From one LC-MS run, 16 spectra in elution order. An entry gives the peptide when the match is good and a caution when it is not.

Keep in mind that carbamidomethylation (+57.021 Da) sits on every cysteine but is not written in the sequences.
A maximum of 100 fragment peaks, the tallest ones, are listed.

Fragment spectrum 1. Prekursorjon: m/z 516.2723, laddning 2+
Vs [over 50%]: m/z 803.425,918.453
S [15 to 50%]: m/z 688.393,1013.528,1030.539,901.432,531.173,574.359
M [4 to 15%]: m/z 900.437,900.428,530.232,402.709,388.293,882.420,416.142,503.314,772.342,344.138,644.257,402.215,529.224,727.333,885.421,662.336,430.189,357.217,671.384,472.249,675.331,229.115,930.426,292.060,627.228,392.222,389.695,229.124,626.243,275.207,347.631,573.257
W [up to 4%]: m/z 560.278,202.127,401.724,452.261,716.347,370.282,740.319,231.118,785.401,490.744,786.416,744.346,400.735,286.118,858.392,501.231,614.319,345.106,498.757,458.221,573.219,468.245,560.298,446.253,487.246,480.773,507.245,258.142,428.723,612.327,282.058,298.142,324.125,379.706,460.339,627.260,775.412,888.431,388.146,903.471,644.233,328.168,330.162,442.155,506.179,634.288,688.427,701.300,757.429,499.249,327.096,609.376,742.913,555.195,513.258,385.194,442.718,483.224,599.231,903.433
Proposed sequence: LDN(deam)NADLKK 98%
Ion assignments:
| m/z | ion |
|---|---|
| 229.115 | b2 |
| 275.207 | y2 |
| 345.106 | internal DN(deam)N |
| 370.282 | y3-H2O |
| 388.293 | y3 |
| 402.215 | y7^2 |
| 416.142 | internal DN(deam)NA |
| 501.231 | a5 |
| 503.314 | y4 |
| 529.224 | b5 |
| 574.359 | y5 |
| 626.243 | b6-H2O |
| 627.228 | b6-NH3 |
| 644.257 | b6 |
| 671.384 | y6-NH3 |
| 688.393 | y6 |
| 740.319 | b7-NH3 |
| 785.401 | y7-H2O |
| 803.425 | y7 |
| 885.421 | b8 |
| 900.437 | y8-H2O |
| 901.432 | y8-NH3 |
| 918.453 | y8 |

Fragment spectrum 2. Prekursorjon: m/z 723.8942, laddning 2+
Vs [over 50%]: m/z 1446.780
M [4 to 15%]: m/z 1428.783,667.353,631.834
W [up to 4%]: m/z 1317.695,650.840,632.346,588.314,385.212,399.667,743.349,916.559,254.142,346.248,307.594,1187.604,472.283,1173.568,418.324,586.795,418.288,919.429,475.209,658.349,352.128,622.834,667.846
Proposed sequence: IASSN(deam)GKEIEAAKK 70%
Ion assignments:
| m/z | ion |
|---|---|
| 346.248 | y3 |
| 586.795 | b12^2 |
| 588.314 | y11^2 |
| 622.834 | y12-H2O^2 |
| 631.834 | y12^2 |
| 650.840 | b13^2 |
| 658.349 | y13-H2O^2 |
| 667.353 | y13^2 |
| 916.559 | y8 |
| 1446.780 | p |

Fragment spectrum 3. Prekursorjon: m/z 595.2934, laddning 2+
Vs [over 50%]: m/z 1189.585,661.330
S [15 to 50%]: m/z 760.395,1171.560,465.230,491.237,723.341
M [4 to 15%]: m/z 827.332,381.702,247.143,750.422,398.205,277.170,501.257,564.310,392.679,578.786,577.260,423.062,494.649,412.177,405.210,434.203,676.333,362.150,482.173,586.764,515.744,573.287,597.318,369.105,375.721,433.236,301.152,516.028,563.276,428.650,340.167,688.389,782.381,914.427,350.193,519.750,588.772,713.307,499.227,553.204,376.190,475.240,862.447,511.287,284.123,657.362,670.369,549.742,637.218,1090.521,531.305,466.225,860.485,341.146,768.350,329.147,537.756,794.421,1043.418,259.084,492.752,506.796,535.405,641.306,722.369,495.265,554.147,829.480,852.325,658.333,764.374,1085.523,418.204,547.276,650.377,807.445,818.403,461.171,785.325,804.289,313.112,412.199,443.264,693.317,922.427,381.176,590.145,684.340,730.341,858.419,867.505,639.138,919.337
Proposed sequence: VN(deam)NTVNAAETR 85%; alternatively VNN(deam)TVNAAETR 15%
Ion assignments for the leading candidate:
| m/z | ion |
|---|---|
| 301.152 | a3 |
| 329.147 | b3 |
| 405.210 | y3 |
| 661.330 | y6 |
| 760.395 | y7 |
| 768.350 | b8-NH3 |
| 914.427 | b9 |
| 1090.521 | y10 |
| 1189.585 | p |

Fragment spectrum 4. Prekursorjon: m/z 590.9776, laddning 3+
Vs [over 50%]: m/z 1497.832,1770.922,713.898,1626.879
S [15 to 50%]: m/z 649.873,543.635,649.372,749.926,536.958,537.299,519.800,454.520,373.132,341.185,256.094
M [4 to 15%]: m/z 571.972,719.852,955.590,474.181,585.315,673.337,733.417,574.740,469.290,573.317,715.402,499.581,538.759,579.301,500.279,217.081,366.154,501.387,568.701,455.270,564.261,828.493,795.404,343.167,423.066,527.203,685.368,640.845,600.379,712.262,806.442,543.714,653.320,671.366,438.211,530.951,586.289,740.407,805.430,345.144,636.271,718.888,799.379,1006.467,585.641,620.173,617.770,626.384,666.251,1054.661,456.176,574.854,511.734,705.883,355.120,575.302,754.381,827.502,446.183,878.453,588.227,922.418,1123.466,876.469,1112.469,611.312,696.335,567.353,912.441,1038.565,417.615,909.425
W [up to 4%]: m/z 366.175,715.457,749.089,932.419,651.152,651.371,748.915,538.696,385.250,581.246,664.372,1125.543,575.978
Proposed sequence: GSEAEN(deam)GAVKNPDKIIK 50%
Ion assignments:
| m/z | ion |
|---|---|
| 256.094 | b3-H2O |
| 345.144 | b4 |
| 456.176 | b5-H2O |
| 469.290 | y8-H2O^2 |
| 474.181 | b5 |
| 567.353 | internal PDKII |
| 571.972 | y16^3 |
| 585.315 | p-NH3^3 |
| 649.372 | y12^2 |
| 649.873 | y12^2 M+1 |
| 713.898 | y13^2 |
| 740.407 | y14-H2O^2 |
| 805.430 | y15-NH3^2 |
| 827.502 | y7 |
| 955.590 | y8 |
| 1054.661 | y9 |
| 1497.832 | y14 |
| 1626.879 | y15 |
| 1770.922 | p |

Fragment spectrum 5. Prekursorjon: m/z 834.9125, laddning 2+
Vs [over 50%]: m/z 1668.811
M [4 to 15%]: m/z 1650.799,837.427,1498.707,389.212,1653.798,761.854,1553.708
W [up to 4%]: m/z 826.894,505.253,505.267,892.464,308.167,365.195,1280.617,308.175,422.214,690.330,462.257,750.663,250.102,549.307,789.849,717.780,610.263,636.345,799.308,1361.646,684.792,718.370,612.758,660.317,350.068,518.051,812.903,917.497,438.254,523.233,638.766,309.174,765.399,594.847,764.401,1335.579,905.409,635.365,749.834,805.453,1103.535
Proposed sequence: IGHGGTLQQSWN(deam)GNAK 98%
Ion assignments:
| m/z | ion |
|---|---|
| 308.175 | b3 |
| 365.195 | b4 |
| 389.212 | y4 |
| 422.214 | b5 |
| 505.253 | b6-H2O |
| 636.345 | b7 |
| 660.317 | b13-H2O^2 |
| 690.330 | y6 |
| 761.854 | b15^2 |
| 764.401 | b8 |
| 892.464 | b9 |
| 905.409 | y8 |
| 1280.617 | b12 |
| 1361.646 | y13 |
| 1498.707 | y14 |
| 1668.811 | p |

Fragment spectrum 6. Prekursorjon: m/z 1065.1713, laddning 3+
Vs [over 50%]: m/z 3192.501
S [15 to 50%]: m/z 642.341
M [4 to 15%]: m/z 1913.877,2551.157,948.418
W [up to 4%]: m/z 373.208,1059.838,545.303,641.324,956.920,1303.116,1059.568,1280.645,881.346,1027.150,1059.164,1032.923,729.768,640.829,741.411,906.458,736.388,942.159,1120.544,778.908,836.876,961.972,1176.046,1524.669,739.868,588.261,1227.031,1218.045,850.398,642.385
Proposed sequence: NSEEKPGTNPAEQQSVSEPQNEAVPTAPEK as its M+1 isotope 60%
Ion assignments:
| m/z | ion |
|---|---|
| 373.208 | y3 |
| 545.303 | y5 |
| 588.261 | b5 |
| 640.829 | y12^2 |
| 642.341 | y6 |
| 739.868 | y14-H2O^2 |
| 741.411 | y7 |
| 948.418 | b18-NH3^2 |
| 956.920 | b18^2 |
| 1059.164 | p-NH3^3 |
| 1218.045 | b23-NH3^2 |
| 1280.645 | y12 |
| 1303.116 | y25^2 |
| 2551.157 | b24 |
| 3192.501 | p |

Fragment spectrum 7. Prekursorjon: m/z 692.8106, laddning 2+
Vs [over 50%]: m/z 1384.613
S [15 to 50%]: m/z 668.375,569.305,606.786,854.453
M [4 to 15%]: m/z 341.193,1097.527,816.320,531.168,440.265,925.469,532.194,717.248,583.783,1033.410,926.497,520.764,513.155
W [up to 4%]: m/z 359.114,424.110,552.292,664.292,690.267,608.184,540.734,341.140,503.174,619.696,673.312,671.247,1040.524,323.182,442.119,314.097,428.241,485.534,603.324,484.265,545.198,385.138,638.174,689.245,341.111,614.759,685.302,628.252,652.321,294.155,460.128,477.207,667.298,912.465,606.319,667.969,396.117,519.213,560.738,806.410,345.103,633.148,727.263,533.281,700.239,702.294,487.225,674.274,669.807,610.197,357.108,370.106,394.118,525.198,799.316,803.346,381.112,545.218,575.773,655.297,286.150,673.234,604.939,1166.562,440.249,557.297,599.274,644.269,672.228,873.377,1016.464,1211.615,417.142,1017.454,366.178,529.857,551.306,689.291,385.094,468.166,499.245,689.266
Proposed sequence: GDN(deam)GDAWVEVHGK 99%
Ion assignments:
| m/z | ion |
|---|---|
| 294.155 | internal VHG |
| 323.182 | y3-H2O |
| 341.193 | y3 |
| 345.103 | b4 |
| 366.178 | internal EVH |
| 440.265 | y4 |
| 442.119 | b5-H2O |
| 460.128 | b5 |
| 503.174 | a6 |
| 513.155 | b6-H2O |
| 520.764 | y9^2 |
| 531.168 | b6 |
| 569.305 | y5 |
| 606.786 | y11^2 |
| 655.297 | y12-H2O^2 |
| 664.292 | y12^2 |
| 668.375 | y6 |
| 717.248 | b7 |
| 816.320 | b8 |
| 854.453 | y7 |
| 1040.524 | y9 |
| 1097.527 | y10 |
| 1384.613 | p |

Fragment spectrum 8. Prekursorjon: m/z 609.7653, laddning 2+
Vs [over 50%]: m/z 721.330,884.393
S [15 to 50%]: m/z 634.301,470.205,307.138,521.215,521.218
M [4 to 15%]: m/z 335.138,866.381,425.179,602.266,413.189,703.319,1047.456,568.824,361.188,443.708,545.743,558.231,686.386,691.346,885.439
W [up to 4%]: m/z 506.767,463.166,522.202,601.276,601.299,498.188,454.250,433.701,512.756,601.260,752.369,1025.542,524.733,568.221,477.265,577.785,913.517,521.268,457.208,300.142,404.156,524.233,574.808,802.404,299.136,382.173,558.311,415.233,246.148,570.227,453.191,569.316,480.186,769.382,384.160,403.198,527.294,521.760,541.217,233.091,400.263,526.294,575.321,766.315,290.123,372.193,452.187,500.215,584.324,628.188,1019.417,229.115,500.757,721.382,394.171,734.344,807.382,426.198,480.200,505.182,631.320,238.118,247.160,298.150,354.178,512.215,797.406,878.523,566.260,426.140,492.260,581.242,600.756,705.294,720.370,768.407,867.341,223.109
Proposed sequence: GGGYYSLCN(deam)AR 95%
Ion assignments:
| m/z | ion |
|---|---|
| 307.138 | a4 |
| 335.138 | b4 |
| 361.188 | y3 |
| 433.701 | y7-H2O^2 |
| 480.186 | b5-H2O |
| 521.215 | y4 |
| 524.233 | y8^2 |
| 524.733 | y8^2 M+1 |
| 600.756 | p-H2O^2 |
| 601.260 | p-NH3^2 |
| 634.301 | y5 |
| 703.319 | y6-H2O |
| 721.330 | y6 |
| 866.381 | y7-H2O |
| 884.393 | y7 |
| 1047.456 | y8 |

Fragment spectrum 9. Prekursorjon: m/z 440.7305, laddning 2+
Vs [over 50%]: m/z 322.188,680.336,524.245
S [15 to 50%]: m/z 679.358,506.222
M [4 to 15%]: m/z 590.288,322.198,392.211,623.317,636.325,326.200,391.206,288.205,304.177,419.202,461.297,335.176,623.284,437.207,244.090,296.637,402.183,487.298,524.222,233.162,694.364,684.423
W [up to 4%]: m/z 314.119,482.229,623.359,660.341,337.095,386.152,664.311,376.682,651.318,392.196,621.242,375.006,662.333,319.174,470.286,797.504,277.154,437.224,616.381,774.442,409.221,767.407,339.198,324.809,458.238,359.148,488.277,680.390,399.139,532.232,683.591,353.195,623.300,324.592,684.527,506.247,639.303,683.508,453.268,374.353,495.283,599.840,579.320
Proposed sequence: SIGVSN(deam)FR 99%
Ion assignments:
| m/z | ion |
|---|---|
| 304.177 | y2-H2O |
| 322.188 | y2 |
| 339.198 | b4-H2O |
| 419.202 | y3-H2O |
| 437.207 | y3 |
| 524.245 | y4 |
| 623.317 | y5 |
| 662.333 | y6-H2O |
| 680.336 | y6 |

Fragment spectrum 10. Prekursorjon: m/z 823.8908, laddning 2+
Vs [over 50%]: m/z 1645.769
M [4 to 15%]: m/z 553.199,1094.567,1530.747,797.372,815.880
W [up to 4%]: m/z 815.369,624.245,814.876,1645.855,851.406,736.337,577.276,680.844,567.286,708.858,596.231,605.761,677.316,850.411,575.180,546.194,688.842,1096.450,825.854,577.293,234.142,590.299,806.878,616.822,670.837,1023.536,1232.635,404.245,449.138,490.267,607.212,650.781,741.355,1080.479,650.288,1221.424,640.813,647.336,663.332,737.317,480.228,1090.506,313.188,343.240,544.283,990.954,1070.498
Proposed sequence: DN(deam)GQHALIGYDDLSK 80%
Ion assignments:
| m/z | ion |
|---|---|
| 234.142 | y2 |
| 553.199 | b5 |
| 577.276 | y5 |
| 607.212 | b6-NH3 |
| 624.245 | b6 |
| 650.781 | b12^2 |
| 708.858 | y13^2 |
| 737.317 | b7 |
| 797.372 | y7 |
| 814.876 | p-H2O^2 |
| 815.369 | p-NH3^2 |
| 850.411 | b8 |
| 1023.536 | y9 |
| 1070.498 | b10 |
| 1094.567 | y10 |

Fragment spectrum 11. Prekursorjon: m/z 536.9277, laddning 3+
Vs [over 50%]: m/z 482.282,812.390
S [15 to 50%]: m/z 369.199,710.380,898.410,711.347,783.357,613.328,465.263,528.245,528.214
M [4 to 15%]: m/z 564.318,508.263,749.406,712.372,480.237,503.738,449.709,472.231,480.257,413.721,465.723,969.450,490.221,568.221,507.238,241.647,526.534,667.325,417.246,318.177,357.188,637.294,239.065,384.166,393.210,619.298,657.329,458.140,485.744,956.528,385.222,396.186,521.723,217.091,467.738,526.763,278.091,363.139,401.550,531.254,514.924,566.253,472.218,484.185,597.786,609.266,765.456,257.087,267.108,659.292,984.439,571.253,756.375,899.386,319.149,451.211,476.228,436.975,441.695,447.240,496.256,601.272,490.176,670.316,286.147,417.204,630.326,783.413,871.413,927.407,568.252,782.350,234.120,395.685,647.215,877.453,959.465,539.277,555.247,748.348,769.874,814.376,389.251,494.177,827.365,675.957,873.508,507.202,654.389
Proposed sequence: ADALHEFNPMLGHR as its M+1 isotope 90%
Ion assignments:
| m/z | ion |
|---|---|
| 241.647 | y4^2 |
| 319.149 | b6^2 |
| 369.199 | y3 |
| 449.709 | b8^2 |
| 465.263 | y4-NH3 |
| 482.282 | y4 |
| 555.247 | b10-NH3^2 |
| 613.328 | y5 |
| 619.298 | y10^2 |
| 637.294 | b6 |
| 667.325 | y11-NH3^2 |
| 710.380 | y6 |
| 711.347 | y12^2 |
| 898.410 | b8 |

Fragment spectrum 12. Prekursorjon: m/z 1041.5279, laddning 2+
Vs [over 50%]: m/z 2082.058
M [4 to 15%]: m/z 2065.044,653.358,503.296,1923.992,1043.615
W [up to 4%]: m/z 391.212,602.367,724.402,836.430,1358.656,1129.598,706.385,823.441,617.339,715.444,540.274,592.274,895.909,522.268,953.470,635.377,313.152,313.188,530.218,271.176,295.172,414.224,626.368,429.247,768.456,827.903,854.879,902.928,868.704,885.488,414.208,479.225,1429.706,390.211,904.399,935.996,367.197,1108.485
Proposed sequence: ASGPVQIANDN(deam)GGGQLVISGAR 75%; alternatively ASGPVQIANDNGGGQ(deam)LVISGAR 5%
Ion assignments for the leading candidate:
| m/z | ion |
|---|---|
| 313.152 | b4 |
| 313.188 | internal QIA |
| 390.211 | y4 |
| 503.296 | y5 |
| 522.268 | b6-H2O |
| 540.274 | b6 |
| 602.367 | y6 |
| 653.358 | b7 |
| 706.385 | b8-H2O |
| 715.444 | y7 |
| 724.402 | b8 |
| 953.470 | b10 |
| 1108.485 | b12-NH3 |
| 1129.598 | y12 |
| 1358.656 | y14 |
| 1429.706 | y15 |
| 1923.992 | y20 |
| 2082.058 | p |

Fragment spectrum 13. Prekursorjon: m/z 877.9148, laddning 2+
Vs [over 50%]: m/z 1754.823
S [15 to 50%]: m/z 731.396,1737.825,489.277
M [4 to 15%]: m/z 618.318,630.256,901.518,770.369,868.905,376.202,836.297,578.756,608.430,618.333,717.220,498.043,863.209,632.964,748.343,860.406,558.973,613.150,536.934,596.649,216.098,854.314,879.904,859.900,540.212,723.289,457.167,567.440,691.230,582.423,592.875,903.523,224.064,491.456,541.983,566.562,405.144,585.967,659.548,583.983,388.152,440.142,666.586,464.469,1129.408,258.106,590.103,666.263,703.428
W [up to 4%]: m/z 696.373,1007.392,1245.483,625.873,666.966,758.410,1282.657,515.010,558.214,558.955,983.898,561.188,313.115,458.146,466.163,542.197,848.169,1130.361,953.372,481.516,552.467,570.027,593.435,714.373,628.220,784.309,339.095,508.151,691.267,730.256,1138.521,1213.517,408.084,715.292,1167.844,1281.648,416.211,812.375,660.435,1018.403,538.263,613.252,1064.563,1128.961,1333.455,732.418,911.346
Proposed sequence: NTDGSTDYGILQ(deam)INSR 98%
Ion assignments:
| m/z | ion |
|---|---|
| 216.098 | b2 |
| 313.115 | b3-H2O |
| 388.152 | b4 |
| 457.167 | b5-H2O |
| 458.146 | b5-NH3 |
| 489.277 | y4 |
| 558.214 | b6-H2O |
| 618.318 | y5 |
| 714.373 | y6-NH3 |
| 731.396 | y6 |
| 770.369 | y14^2 |
| 812.375 | y15-NH3^2 |
| 836.297 | b8-H2O |
| 854.314 | b8 |
| 868.905 | p-H2O^2 |
| 901.518 | y8 |
| 911.346 | b9 |
| 1007.392 | b10-NH3 |
| 1064.563 | y9 |
| 1754.823 | p |

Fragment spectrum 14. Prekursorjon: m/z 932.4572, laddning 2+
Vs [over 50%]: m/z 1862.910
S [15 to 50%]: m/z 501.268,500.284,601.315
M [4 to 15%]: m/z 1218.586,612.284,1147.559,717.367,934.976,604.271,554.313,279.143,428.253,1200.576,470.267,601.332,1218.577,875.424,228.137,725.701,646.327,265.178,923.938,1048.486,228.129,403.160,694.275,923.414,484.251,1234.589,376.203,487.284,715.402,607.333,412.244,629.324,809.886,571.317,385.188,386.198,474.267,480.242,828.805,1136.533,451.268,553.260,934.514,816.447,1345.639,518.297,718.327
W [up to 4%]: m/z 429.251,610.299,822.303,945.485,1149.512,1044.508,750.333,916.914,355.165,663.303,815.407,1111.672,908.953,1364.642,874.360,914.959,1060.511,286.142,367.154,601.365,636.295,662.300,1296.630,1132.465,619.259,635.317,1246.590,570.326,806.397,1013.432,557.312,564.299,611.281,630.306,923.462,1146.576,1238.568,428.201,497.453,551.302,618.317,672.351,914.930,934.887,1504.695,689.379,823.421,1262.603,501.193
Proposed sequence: LNLSSMASDETLTPQQ(deam)K 45%; alternatively LNLSSMASDETLTPQ(deam)QK 25%
Ion assignments for the leading candidate:
| m/z | ion |
|---|---|
| 228.137 | b2 |
| 355.165 | internal PQQ(deam) |
| 428.253 | b4 |
| 501.268 | y4 |
| 646.327 | b6 |
| 715.402 | y6 |
| 717.367 | b7 |
| 809.886 | y15-H2O^2 |
| 816.447 | y7 |
| 923.462 | p-H2O^2 |
| 923.938 | p-NH3^2 |
| 945.485 | y8 |
| 1060.511 | y9 |
| 1132.465 | b11-NH3 |
| 1147.559 | y10 |
| 1149.512 | b11 |
| 1200.576 | y11-H2O |
| 1218.586 | y11 |
| 1262.603 | b12 |
| 1345.639 | b13-H2O |

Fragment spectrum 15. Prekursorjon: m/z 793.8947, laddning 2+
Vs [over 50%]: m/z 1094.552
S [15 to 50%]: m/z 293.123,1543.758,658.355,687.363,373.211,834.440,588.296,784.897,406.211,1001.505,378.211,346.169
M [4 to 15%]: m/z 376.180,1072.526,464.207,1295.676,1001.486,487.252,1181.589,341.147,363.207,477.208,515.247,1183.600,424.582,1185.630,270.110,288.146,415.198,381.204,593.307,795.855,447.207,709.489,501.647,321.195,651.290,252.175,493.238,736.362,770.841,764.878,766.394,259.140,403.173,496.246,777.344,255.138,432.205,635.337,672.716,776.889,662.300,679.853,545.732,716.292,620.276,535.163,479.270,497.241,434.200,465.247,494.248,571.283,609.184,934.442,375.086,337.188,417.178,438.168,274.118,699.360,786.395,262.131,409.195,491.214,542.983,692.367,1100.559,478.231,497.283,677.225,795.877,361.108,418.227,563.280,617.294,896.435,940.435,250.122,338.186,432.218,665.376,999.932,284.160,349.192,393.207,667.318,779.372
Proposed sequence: TNADLAN(deam)DLGNLAQR 45%
Ion assignments:
| m/z | ion |
|---|---|
| 259.140 | a3 |
| 270.110 | b3-NH3 |
| 487.252 | a5 |
| 497.241 | b5-H2O |
| 515.247 | b5 |
| 593.307 | y11^2 |
| 658.355 | y6 |
| 784.897 | p-H2O^2 |
| 1001.505 | y9 |
| 1072.526 | y10 |
| 1185.630 | y11 |

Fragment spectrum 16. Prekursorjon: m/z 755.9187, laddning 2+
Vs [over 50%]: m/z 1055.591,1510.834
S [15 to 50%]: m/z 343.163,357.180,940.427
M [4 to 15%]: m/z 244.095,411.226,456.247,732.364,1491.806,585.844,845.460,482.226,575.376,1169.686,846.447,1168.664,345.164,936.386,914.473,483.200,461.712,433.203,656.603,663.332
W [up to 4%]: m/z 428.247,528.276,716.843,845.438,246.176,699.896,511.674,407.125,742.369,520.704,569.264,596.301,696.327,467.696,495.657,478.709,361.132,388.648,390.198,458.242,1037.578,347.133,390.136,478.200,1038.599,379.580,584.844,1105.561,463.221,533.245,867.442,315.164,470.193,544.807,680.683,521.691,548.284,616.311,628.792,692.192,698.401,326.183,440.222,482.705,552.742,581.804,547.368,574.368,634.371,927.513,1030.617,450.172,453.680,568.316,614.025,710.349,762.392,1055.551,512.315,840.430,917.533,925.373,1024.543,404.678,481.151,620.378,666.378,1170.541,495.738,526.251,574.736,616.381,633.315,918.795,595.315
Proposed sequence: DGAVLPILHLN(deam)GYK 75%
Ion assignments:
| m/z | ion |
|---|---|
| 244.095 | b3 |
| 343.163 | b4 |
| 456.247 | b5 |
| 482.226 | y4 |
| 584.844 | y10^2 |
| 595.315 | y5 |
| 634.371 | y11^2 |
| 666.378 | b7 |
| 698.401 | y13^2 |
| 732.364 | y6 |
| 845.460 | y7 |
| 1055.591 | y9 |
| 1168.664 | y10 |
| 1510.834 | p |

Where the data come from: The biological source of the sample is Brucella abortus. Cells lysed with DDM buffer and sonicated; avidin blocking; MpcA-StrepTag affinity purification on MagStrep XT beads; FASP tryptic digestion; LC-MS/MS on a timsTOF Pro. Recorded for this sample: material: cell lysate; extract: Strep-tag affinity pull-down of MpcA (MagStrep XT beads). Digestion protease: trypsin. Data acquired on timsTOF Pro.